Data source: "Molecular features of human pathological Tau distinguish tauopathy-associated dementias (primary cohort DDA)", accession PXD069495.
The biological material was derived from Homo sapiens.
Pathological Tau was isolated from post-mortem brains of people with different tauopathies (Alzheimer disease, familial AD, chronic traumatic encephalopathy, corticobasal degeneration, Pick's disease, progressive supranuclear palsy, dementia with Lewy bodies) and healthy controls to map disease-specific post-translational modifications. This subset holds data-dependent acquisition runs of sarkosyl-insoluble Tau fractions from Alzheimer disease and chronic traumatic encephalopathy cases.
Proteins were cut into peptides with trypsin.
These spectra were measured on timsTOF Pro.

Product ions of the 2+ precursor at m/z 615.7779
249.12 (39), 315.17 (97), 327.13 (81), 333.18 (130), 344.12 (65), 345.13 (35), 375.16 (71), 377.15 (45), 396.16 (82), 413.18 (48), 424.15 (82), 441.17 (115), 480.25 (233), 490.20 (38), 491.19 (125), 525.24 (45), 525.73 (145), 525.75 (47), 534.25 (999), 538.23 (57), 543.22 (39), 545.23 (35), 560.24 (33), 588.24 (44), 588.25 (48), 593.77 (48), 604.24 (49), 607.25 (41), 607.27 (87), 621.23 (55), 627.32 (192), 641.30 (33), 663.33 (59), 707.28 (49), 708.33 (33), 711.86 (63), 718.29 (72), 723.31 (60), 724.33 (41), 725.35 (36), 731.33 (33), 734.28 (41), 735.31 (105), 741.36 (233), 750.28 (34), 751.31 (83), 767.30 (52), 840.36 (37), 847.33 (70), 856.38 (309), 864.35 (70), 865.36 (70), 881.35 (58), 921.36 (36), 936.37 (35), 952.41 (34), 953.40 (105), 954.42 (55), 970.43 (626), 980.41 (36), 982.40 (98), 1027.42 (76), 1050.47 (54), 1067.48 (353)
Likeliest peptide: YPNDNFFEGK (0.99)
Mods: none
Elemental formula: C57H75N13O18
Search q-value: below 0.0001
Observed mass: 1229.541 Da
Termini: one end was not made by the enzyme
Order not fixed by the main ion series: G9-K10
Explained peaks:
y3-H2O: 315.17
int. PND: 327.13
y3: 333.18
int. NDN: 344.12
b3: 375.16
int. DNF: 377.15
int. PNDN: 441.17
y4: 480.25
b4: 490.20
int. NDNF: 491.19
y9-H2O^2: 525.24
y9-NH3^2: 525.73
y9^2: 534.25
int. NFFE: 538.23
b5: 604.24
parent-NH3^2: 607.27
y5: 627.32
a6: 723.31
y6-NH3: 724.33
b6-NH3: 734.28
int. PNDNFF: 735.31
y6: 741.36
b6: 751.31
y7: 856.38
b7-NH3: 881.35
y8-H2O: 952.41
y8-NH3: 953.40
y8: 970.43
b8: 1027.42
y9: 1067.48